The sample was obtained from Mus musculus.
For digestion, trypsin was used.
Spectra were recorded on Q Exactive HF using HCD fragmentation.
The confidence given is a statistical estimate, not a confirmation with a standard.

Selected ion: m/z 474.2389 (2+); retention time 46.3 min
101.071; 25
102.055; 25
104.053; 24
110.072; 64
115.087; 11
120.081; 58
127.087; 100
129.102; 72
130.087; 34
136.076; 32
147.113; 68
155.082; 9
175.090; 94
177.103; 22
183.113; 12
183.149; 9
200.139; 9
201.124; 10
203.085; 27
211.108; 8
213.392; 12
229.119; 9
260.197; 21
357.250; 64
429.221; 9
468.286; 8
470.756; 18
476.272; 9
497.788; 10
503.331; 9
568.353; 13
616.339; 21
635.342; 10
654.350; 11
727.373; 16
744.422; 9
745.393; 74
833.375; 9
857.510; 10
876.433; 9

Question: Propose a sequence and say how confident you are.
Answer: AMEMQPLK, probability 99%

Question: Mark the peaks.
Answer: 175.090: a2, 745.393: y6, 129.102: y1-H2O, 147.113: y1, 357.250: y3, 130.087: y1-NH3, 203.085: b2, 101.071: immonium Q, 102.055: immonium E, 104.053: immonium M, 260.197: y2, 876.433: y7, 468.286: y4-NH3

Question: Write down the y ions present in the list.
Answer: y1, y2, y3, y6 and y7.

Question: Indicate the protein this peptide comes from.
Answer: Plasma membrane calcium-transporting ATPase 2 (Atp2b2, Q9R0K7), residues 311 to 318; the same sequence is also encoded elsewhere (other genes: 2).

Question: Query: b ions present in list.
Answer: b2.